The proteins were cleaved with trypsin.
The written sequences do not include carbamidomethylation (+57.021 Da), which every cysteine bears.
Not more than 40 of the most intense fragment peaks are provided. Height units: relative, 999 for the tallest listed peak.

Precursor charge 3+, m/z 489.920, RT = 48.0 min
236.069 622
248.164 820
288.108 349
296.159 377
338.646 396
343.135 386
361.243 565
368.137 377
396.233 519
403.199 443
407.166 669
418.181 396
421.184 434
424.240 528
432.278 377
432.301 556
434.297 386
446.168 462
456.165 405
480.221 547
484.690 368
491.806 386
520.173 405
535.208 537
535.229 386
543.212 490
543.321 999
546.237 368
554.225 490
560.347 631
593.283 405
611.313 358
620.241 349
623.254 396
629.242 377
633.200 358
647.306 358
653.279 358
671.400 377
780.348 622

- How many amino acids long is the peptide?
  The peptide has 12 residues.

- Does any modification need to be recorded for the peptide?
  None to report.

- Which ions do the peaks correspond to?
  248.164 y2 +TK, 361.243 y3 +L, 432.278 y4 +A, 560.347 y5 +Q, 480.221 b4, 780.348 b6 +NW, 543.321 y5-NH3

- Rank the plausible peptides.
  1. NLDHNWQQALTK (prob. 0.99)